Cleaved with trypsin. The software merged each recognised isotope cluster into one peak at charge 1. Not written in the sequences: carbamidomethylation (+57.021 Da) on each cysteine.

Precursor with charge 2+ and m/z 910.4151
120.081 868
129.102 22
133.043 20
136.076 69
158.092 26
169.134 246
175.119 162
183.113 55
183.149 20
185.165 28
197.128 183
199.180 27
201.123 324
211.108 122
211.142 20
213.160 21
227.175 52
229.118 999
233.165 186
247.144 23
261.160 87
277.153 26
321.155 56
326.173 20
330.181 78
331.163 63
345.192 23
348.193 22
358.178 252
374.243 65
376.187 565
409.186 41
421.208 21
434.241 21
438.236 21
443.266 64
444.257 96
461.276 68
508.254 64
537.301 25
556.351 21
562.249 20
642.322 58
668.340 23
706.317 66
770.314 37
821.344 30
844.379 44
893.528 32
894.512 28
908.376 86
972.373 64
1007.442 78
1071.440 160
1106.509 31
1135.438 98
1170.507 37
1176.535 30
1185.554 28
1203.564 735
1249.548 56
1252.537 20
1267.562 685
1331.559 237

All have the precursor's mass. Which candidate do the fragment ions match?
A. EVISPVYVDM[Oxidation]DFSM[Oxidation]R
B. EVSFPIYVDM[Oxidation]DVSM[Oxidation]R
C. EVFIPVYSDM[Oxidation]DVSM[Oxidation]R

The answer is C, EVFIPVYSDM[Oxidation]DVSM[Oxidation]R. Matched b and y fragment ions: 3 for A, 5 for B and 9 for C.

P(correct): 0.99
Peaks accounted for: 175.12: y1, 409.19: y3, 508.25: y4, 770.31: y6, 972.37: y8, 1135.44: y9, 1331.56: y11, 229.12: b2, 376.19: b3, 158.09: y1-NH3, 444.26: y4-CH4SO, 706.32: y6-CH4SO, 821.34: y7-CH4SO, 908.38: y8-CH4SO, 1071.44: y9-CH4SO, 1170.51: y10-CH4SO, 1267.56: y11-CH4SO, 211.11: b2-H2O, 358.18: b3-H2O, 201.12: a2, 348.19: a3, 169.13: int PV-CO, 183.15: int IP-CO, 197.13: int PV, 211.14: int IP, 233.17: int FI-CO, 247.14: int VF, 261.16: int FI, 562.25: int PVYSD, 120.08: Imm-F, 136.08: Imm-Y